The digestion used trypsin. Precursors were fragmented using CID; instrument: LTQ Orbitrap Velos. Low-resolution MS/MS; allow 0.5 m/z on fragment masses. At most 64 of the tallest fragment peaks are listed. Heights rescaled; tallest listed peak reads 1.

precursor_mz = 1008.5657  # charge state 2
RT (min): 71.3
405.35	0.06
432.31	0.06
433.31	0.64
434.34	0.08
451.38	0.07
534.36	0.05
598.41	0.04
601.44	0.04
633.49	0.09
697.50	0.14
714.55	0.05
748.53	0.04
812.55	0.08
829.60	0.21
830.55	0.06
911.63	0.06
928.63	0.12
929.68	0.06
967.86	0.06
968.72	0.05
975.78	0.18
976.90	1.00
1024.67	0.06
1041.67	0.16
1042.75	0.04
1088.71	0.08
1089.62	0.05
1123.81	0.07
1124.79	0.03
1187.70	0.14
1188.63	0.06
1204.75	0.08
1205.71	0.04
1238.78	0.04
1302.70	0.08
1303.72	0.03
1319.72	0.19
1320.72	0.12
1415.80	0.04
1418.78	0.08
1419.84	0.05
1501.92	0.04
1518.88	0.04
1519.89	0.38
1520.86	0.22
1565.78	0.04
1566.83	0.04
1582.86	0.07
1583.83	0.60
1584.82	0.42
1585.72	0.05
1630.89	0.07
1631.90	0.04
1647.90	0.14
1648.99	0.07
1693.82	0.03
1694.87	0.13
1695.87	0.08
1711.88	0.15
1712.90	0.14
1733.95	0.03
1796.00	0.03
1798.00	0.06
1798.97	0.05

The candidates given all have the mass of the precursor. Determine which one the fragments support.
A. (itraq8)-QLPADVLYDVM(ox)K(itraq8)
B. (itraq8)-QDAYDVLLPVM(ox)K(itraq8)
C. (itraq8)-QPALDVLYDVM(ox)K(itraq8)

Answer: C, (itraq8)-QPALDVLYDVM(ox)K(itraq8). Ion types: b and y; matched: 18 for A, 8 for B and 20 for C.

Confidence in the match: secure
Fragment annotation: 405.35 -> a1, 433.31 -> b1, 451.38 -> y1, 598.41 -> y2, 601.44 -> b3, 697.50 -> y3 or b4-NH3, 714.55 -> b4, 829.60 -> b5, 830.55 -> b5 13C, 911.63 -> b6-NH3, 928.63 -> b6, 929.68 -> b6 13C, 1024.67 -> b7-NH3, 1041.67 -> b7, 1042.75 -> b7 13C, 1088.71 -> y6, 1089.62 -> y6 13C, 1187.70 -> y7, 1188.63 -> y7 13C, 1204.75 -> b8, 1205.71 -> b8 13C, 1319.72 -> b9, 1320.72 -> b9 13C, 1415.80 -> y9, 1418.78 -> b10, 1419.84 -> b10 13C, 1565.78 -> b11, 1583.83 -> y11, 1584.82 -> y11 13C